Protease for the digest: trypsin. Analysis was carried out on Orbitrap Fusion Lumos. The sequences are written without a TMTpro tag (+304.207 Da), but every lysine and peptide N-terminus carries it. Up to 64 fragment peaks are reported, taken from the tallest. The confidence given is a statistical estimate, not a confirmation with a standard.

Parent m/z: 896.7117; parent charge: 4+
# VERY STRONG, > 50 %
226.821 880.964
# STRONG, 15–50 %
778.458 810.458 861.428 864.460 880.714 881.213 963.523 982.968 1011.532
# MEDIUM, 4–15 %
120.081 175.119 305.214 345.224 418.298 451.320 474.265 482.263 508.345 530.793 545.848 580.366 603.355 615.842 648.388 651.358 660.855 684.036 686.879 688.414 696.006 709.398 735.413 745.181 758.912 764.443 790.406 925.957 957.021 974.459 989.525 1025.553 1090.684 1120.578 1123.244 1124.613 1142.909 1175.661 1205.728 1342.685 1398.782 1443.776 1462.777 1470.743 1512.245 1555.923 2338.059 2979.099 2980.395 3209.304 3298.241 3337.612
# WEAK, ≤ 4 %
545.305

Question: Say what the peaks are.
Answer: 880.96 = precursor-CH4SO⁴⁺ isotope, 778.46 = y12-CH4SO²⁺, 810.46 = y12²⁺, 881.21 = precursor-CH4SO⁴⁺ 2nd isotope, 982.97 = b13²⁺, 1011.53 = b6, 880.71 = precursor-CH4SO⁴⁺, 864.46 = b5, 861.43 = b11²⁺, 345.22 = y3, 545.85 = y7²⁺, 418.30 = b1, 1124.61 = b7, 1342.69 = b8, 175.12 = y1, 1470.74 = b9, 120.08 = Imm-F, 974.46 = b13-NH3²⁺, 1090.68 = y7, 735.41 = b4, 688.41 = y10²⁺, 305.21 = tag ion, 603.36 = y8²⁺, 648.39 = b3, 474.27 = y4, 545.31 = y5

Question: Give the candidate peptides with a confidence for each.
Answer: ITESEFLW[Dioxidation]QHNQDPM[Oxidation]AVDKLAEGIR
Certainty: strong

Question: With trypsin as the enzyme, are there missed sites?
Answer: The enzyme failed to cut after K19, giving a count of 1.